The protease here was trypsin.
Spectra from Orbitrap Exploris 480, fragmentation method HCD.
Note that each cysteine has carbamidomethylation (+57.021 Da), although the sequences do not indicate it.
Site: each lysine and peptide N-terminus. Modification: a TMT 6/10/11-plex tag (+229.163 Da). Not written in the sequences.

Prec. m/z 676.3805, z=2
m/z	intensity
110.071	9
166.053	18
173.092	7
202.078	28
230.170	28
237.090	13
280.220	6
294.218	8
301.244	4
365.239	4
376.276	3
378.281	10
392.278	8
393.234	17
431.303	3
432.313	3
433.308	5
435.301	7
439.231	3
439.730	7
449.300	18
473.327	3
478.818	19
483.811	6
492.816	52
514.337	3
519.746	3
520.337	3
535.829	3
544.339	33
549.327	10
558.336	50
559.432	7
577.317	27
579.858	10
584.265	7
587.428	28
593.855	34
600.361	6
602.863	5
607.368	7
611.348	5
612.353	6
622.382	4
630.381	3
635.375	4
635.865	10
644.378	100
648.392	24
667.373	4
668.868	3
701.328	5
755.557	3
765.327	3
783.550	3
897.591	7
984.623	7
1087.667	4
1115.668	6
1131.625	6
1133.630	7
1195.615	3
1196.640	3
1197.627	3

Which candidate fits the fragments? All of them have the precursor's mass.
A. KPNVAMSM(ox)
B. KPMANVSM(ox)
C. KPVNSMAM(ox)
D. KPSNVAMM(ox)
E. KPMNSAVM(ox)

C fits best. The b and y ion matches total 6 for A, 4 for B, 12 for C, 6 for D and 4 for E.

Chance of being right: 98%
Identified fragments: [(166.053, "y(1)"), (173.092, "y(2)-CH4SO"), (230.170, "cleaved tag"), (237.090, "y(2)"), (449.300, "b(4)++"), (483.811, "b(5)-H2O++"), (492.816, "b(5)++"), (549.327, "b(6)-H2O++"), (558.336, "b(6)++"), (559.432, "a(1)"), (587.428, "b(1)"), (593.855, "b(7)++"), (644.378, "precursor-CH4SO++"), (667.373, "precursor-H2O++"), (701.328, "y(7)-CH4SO"), (755.557, "a(3)"), (765.327, "y(7)"), (783.550, "b(3)"), (897.591, "b(4)"), (984.623, "b(5)"), (1087.667, "a(6)"), (1115.668, "b(6)")]